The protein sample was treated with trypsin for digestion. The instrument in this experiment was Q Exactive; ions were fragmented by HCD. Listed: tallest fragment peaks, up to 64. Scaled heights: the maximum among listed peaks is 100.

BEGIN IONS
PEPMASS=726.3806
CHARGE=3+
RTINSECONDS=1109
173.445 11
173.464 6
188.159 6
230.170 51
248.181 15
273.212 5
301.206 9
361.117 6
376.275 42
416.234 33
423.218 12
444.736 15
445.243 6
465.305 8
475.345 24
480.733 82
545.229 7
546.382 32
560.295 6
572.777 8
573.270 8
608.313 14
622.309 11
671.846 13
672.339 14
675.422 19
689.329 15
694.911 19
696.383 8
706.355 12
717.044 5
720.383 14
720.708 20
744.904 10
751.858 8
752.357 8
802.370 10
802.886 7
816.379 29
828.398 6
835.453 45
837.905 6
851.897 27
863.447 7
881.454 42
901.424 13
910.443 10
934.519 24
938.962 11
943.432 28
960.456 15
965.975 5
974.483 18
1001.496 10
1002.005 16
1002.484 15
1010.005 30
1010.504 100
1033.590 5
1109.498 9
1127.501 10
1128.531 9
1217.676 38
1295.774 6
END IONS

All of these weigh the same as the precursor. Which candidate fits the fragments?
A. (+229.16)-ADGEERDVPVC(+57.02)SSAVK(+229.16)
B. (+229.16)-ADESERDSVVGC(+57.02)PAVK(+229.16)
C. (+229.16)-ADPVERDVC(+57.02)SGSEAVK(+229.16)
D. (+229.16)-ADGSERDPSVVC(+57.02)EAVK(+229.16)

Choice D, (+229.16)-ADGSERDPSVVC(+57.02)EAVK(+229.16).

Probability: 99%
Peak identities:
mz,ion
480.733,b7++
230.170,whole tag
835.453,y5
881.454,y14++
376.275,y1
1217.676,y9
416.234,b2
546.382,y3
816.379,b13++
943.432,b7-NH3
851.897,b14++
934.519,y6
475.345,y2
720.708,p-NH3+++
675.422,y4
960.456,b7
689.329,b5
720.383,p-H2O+++
901.424,b15++
671.846,b11++
423.218,b6++
622.309,b10++
938.962,y15++
744.904,y11++
301.206,b1
572.777,b9++
752.357,b12++ M+1
751.858,b12++
828.398,b6-NH3
361.117,C(+57.02)EA internal
273.212,a1
1033.590,y7